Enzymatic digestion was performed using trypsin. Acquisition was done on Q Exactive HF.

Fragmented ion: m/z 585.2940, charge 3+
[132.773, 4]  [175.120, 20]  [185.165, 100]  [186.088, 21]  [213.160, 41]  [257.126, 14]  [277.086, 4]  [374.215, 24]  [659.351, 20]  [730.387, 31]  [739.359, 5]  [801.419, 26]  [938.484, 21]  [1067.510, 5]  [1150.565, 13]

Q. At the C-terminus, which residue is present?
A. Arginine [R].

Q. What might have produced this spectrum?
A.
1) IVGQAAM(ox)EHAAGLDAQR [firm]

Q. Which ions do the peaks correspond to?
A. y1 175.120; a2 185.165; internal GQ 186.088; b2 213.160; internal GQA 257.126; internal M(ox)E 277.086; y3 374.215; y6 659.351; y7 730.387; y8 801.419; y9 938.484; y10 1067.510; y11-CH4SO 1150.565